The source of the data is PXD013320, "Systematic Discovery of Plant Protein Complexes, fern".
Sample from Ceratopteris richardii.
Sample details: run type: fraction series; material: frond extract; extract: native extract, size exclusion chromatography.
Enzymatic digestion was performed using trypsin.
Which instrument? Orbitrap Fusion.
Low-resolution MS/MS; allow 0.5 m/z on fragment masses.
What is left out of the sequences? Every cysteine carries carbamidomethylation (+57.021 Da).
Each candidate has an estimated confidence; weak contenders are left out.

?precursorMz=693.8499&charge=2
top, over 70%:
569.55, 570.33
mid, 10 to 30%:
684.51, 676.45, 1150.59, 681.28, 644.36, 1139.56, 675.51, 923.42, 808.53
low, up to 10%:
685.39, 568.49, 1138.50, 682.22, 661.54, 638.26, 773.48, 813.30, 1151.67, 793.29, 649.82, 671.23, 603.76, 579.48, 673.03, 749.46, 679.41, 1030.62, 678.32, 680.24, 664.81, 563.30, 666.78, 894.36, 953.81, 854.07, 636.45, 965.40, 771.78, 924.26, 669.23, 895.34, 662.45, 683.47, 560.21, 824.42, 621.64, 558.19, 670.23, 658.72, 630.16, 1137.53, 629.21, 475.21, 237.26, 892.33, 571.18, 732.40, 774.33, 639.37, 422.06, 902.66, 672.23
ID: VHNLDAVYNWR (prob. 99%)
Elemental formula: C63H91N19O17; Theoretical neutral mass: 1385.6840 Da; Precursor error: +0.9 ppm; Intensity explained: 16%; Protein match: Phosphoribulokinase/uridine kinase domain-containing protein (KP509_07G068000, A0A8T2UFX7); Taxon: Ceratopteris richardii; Neutral mass: 1385.685 Da; Order taken from the database: N3-L4, A6-V7, N9-R11
Interpreted peaks: [(475.21, "y3"), (638.26, "y4"), (808.53, "y6"), (923.42, "y7"), (1150.59, "y9"), (644.36, "y10++"), (237.26, "b2"), (579.48, "b5"), (749.46, "b7"), (732.40, "b7-NH3"), (639.37, "y4 iso1"), (924.26, "y7 iso1"), (1151.67, "y9 iso1")]